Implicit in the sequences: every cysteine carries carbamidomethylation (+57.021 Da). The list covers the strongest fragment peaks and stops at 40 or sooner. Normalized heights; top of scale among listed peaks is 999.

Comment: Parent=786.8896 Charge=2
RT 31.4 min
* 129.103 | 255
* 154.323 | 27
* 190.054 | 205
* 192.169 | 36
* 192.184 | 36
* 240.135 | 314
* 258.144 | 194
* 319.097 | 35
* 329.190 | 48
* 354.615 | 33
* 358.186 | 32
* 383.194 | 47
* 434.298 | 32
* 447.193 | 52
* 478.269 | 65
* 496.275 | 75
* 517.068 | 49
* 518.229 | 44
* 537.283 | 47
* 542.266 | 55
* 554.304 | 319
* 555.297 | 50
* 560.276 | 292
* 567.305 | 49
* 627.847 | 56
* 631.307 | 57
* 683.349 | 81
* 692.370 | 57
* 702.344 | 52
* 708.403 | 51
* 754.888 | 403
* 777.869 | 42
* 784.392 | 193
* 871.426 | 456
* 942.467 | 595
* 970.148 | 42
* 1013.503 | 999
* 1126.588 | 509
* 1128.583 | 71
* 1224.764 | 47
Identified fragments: 190.054 b1; 240.135 internal-EK-H2O; 258.144 internal-EK; 319.097 b2; 329.190 y3; 383.194 b3-CH4SO; 447.193 b3; 496.275 b4-CH4SO; 537.283 y5-NH3; 542.266 b4-H2O; 554.304 y5; 560.276 b4; 627.847 y12²⁺; 631.307 b5; 683.349 y6; 692.370 y13²⁺; 702.344 b6; 754.888 p-CH4SO²⁺; 784.392 y7; 871.426 y8; 942.467 y9; 1013.503 y10; 1126.588 y11
Best candidate: [Acetyl]-M[Oxidation]EKLAASTEPQGPR - 99%
Molecular formula: C65H109N19O24S; Matched intensity: 84%; From protein: START domain-containing protein 10 (STARD10, Q9Y365); Residues: 1-14; Protein's organism: Homo sapiens

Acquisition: Taxon: Homo sapiens. The protease used was trypsin. Fragmentation | HCD.